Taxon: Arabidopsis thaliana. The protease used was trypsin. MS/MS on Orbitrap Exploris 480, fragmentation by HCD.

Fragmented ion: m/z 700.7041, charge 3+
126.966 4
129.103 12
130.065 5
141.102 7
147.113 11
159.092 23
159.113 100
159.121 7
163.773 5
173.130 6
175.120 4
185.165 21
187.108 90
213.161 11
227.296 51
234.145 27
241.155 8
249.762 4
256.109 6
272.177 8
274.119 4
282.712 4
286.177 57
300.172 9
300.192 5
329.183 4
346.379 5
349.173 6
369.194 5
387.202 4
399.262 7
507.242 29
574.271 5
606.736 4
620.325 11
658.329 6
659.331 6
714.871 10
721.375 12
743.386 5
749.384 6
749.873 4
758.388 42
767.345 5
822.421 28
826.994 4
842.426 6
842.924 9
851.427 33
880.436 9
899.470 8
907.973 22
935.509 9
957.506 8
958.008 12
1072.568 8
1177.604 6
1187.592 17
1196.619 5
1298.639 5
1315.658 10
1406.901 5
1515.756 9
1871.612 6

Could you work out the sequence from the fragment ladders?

The precursor ion at m/z 700.7041 carries charge 3+, so its neutral mass is 2099.090 Da.

y ladder, read from the C-terminal end, beginning with water plus a proton (19.018):
y1 147.113: +128.095 = K
y2 234.145: +87.032 = S
y3 349.173: +115.028 = D
y5 507.242: +158.069 = a gap, perhaps A + S, or G + T
y6 620.325: +113.083 = L/I
y7 721.375: +101.050 = T
y8 822.421: +101.046 = T
y9 935.509: +113.088 = L/I
y10 1072.568: +137.059 = H
y11 1187.592: +115.024 = D
y12 1315.658: +128.066 = Q
y14 1515.756: +200.098 = a gap, perhaps A + E, or L/I + S, or T + V
Intact peptide (MH+) less the final y ion: 584.34 = an unassigned stretch

Starting from a proton (1.007), the b series reads from the N-terminus:
b2 187.108: +186.101 = a gap, perhaps S + V
b3 286.177: +99.069 = V
b4 399.262: +113.085 = L/I

b 399.262 plus y 1515.756 differs from the neutral mass plus two protons by 186.09 = W

What the steps support is <gap 186.101>VLW<gap 200.098>QDHLTTL<gap 158.069>DSK; they leave the rest open. Mass does not tell L from I, so L stands for either.

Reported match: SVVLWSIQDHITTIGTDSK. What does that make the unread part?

SV accounts for the 186.101 gap (calc. 186.100).
SI accounts for the 200.098 gap (calc. 200.116).
GT accounts for the 158.069 gap (calc. 158.069).
Calculated mass 2099.090 Da; observed 2099.090 Da.

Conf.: 99%
Peak annotations: 129.103: y1-H2O, 147.113: y1, 159.092: imm W, 159.113: a2, 185.165: int VL-CO, 187.108: b2, 213.161: int VL, 234.145: y2, 256.109: int WS-H2O, 272.177: int LW-CO, 274.119: int WS, 286.177: b3, 300.172: int LW, 329.183: int SIQ, 349.173: y3, 369.194: int LWS-H2O, 387.202: int LWS, 399.262: b4, 507.242: y5, 620.325: y6, 658.329: y12 2+, 714.871: y13 2+, 721.375: y7, 749.384: y14-H2O 2+, 749.873: y14-NH3 2+, 758.388: y14 2+, 822.421: y8, 842.426: y15-H2O 2+, 842.924: y15-H2O 2+ 13C, 851.427: y15 2+, 907.973: y16 2+, 935.509: y9, 957.506: y17 2+, 958.008: y17 2+ 13C, 1072.568: y10, 1187.592: y11, 1315.658: y12, 1515.756: y14